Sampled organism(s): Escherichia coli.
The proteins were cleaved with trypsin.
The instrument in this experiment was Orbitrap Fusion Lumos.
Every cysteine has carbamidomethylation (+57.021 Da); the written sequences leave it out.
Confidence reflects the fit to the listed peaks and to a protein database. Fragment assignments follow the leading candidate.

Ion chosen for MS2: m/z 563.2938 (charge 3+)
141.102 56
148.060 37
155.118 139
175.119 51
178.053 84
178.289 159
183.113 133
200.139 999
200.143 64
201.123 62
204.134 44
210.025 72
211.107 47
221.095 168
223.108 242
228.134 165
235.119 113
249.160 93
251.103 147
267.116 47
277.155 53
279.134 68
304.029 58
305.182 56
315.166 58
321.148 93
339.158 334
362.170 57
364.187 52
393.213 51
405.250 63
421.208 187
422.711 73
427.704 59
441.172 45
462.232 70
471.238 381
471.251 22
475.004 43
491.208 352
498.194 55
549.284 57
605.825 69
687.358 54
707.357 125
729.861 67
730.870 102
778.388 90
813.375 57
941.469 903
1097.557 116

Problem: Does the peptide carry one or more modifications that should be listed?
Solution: Negative.

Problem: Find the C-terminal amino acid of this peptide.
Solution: Lysine [K].

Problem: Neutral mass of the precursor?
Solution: 1686.860 Da. Working: subtract the proton mass 1.00728 from the m/z, then multiply by 3.

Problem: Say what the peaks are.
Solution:
204.13	y2 +GK
305.18	y3 +T
707.36	y7
422.71	y8^2 +H
941.47	y9 +P
471.24	y9^2
1097.56	y11 +GV
549.28	y11^2
605.83	y12^2 +L
687.36	y13^2 +Y
730.87	y14^2 +S
228.13	b2 +NI
315.17	b3 +S
462.23	y9-H2O^2
211.11	b2-NH3
200.14	a2
183.11	int IS-H2O
201.12	int IS
223.11	int SY-CO
235.12	int PH
249.16	int YL-CO
251.10	int SY
277.16	int YL
364.19	int ISY
421.21	int SYLG

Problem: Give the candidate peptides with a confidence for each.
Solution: NISYLGVPHSDVTTGK
Confidence in the match: very strong

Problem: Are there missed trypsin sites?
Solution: Missed sites: 0.

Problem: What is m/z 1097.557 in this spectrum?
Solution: Identity of m/z 1097.557: y11 - the last 11 residues (GVPHSDVTTGK), charge 1+.

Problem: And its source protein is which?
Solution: HTH-type transcriptional regulator TreR (treR, P36673), residues 177 to 192.

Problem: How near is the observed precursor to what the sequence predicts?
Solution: Expected m/z 563.2932; deviation +1.1 ppm.